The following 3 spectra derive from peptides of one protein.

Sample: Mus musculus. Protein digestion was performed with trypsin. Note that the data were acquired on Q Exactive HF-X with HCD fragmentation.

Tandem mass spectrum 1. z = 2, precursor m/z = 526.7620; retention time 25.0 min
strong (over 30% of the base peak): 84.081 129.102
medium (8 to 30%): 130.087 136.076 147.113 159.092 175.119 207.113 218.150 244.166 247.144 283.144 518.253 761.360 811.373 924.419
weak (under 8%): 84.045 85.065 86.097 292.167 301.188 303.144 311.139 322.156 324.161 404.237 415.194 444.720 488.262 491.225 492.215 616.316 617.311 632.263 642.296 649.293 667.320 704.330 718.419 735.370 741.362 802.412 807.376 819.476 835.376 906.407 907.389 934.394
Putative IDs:
1. KYGEGNWAK	firm
Fragment ions: 84.045 [imm(E-H2O)], 84.081 [imm(K-NH3)], 129.102 [y1-H2O], 130.087 [y1-NH3], 136.076 [imm(Y)], 147.113 [y1], 159.092 [imm(W)], 218.150 [y2], 292.167 [b2], 404.237 [y3], 518.253 [prec-NH3++], 632.263 [b6-NH3], 649.293 [b6], 704.330 [y6], 761.360 [y7], 807.376 [a7], 835.376 [b7], 906.407 [b8], 907.389 [y8-NH3], 924.419 [y8]

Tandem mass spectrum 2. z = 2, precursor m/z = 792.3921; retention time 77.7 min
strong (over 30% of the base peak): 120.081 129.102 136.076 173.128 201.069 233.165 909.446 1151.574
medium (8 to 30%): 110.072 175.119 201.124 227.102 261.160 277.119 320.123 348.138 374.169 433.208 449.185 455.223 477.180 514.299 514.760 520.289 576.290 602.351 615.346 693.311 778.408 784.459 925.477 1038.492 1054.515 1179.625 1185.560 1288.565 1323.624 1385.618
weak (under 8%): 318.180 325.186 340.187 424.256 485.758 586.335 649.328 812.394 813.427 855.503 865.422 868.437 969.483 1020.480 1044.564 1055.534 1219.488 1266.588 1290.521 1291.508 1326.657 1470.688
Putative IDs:
1. IFGDPEFYTPLER	firm
Fragment ions: 120.081 [imm(F)], 136.076 [imm(Y)], 175.119 [y1], 227.102 [internal PE], 233.165 [a2], 261.160 [b2], 277.119 [internal EF], 318.180 [b3], 320.123 [internal FGD], 340.187 [internal PLE], 374.169 [internal PEF], 433.208 [b4], 514.299 [y4], 576.290 [y9++], 615.346 [y5], 778.408 [y6], 925.477 [y7], 1054.515 [y8], 1151.574 [y9], 1323.624 [y11], 1470.688 [y12]

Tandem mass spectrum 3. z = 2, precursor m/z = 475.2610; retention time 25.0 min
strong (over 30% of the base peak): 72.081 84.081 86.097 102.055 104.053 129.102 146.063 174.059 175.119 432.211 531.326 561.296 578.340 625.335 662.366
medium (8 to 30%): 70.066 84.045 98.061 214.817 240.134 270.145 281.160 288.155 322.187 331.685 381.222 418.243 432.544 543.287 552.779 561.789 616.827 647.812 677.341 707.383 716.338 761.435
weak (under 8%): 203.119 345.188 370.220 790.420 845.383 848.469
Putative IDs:
1. TSVMLKDR	firm
Fragment ions: 72.081 [imm(V)], 84.081 [imm(K-NH3)], 86.097 [imm(L/I)], 104.053 [imm(M)], 175.119 [y1], 270.145 [b3-H2O], 288.155 [b3], 331.685 [y5++], 381.222 [y6++], 418.243 [y3], 531.326 [y4], 662.366 [y5], 761.435 [y6], 848.469 [y7]

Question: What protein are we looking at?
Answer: Telomeric repeat-binding factor 1 (Terf1, P70371).

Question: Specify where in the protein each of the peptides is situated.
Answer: IFGDPEFYTPLER (187-199), KYGEGNWAK (384-392), TSVMLKDR (403-410).

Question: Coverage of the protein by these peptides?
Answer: Coverage by residue: 30 of 421 (7%).